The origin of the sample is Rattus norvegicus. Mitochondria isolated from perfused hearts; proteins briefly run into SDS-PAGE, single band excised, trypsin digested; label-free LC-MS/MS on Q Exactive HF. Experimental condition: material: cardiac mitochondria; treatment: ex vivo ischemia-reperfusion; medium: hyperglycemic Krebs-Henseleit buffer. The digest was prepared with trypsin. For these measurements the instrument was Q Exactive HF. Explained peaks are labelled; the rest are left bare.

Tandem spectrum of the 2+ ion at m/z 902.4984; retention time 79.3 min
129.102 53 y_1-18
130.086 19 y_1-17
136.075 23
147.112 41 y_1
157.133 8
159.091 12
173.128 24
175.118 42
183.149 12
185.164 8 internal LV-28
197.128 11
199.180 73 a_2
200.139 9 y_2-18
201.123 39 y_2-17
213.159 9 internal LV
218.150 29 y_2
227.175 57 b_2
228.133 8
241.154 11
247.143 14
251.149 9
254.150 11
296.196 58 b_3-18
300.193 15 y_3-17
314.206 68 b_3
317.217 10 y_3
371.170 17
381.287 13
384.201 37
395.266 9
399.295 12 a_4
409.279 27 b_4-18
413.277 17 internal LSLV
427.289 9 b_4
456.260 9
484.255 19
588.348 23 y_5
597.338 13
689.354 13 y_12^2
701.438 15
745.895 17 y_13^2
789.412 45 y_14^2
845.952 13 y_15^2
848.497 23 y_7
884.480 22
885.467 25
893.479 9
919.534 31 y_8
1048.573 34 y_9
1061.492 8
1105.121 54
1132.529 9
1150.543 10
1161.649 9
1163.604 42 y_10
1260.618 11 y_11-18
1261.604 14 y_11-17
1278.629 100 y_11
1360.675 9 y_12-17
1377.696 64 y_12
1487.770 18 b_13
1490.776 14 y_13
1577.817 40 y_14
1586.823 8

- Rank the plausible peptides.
  LLSLVDDEAFIRDVAK
Certainty: very strong, 99%

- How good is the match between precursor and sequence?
  Error in ppm: +2.5 (calculated m/z 902.4962).

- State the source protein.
  Glycogen phosphorylase, brain form (Pygb, P53534), residues 522 to 537.

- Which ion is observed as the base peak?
  You are looking at y_11 at m/z 1278.629, which corresponds to the last 11 residues (DDEAFIRDVAK), charge 1+.